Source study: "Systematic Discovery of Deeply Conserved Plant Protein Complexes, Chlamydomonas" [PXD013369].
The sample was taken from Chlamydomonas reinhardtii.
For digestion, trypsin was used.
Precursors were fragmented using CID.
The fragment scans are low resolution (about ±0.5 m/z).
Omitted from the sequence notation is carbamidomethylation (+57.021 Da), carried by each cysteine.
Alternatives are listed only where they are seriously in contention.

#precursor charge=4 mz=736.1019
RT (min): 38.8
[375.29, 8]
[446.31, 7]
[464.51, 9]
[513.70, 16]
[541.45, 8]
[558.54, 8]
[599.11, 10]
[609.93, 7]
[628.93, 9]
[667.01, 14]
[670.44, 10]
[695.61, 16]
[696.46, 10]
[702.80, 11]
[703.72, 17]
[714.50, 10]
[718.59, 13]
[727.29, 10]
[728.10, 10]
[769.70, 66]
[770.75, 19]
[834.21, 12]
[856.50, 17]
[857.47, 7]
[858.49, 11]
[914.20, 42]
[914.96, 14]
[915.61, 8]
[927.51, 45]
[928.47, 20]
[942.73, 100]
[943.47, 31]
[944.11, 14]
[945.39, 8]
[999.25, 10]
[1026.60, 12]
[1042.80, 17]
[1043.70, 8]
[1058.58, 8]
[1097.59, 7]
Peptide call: LHNCGYISIGCEPCTRPVLPNQAER
Confidence: 0.90
PTMs: only the fixed ones
Molecular formula: C123H197N39O39S3
Precursor error: -0.3 ppm
Share of listed intensity explained: 67%
Bond coverage: 9 of 24
Matched peaks: y(3) (375.29), b(10)²⁺ (558.54), y(15)³⁺ (609.93), y(16)³⁺ (628.93), y(18)³⁺ (695.61), b(12)²⁺ (702.80), y(6) (714.50), b(6)-H2O or y(19)-H2O³⁺ (727.29), y(13)²⁺ (769.70), y(14)²⁺ (834.21), b(7) (858.49), y(15)²⁺ (914.20), b(8)-H2O (927.51), b(8)-H2O isotope (928.47), y(16)²⁺ (942.73), y(24)³⁺ (943.47), b(8) (945.39), y(17)²⁺ (999.25), y(18)²⁺ (1042.80), b(9) (1058.58), b(10)-H2O (1097.59)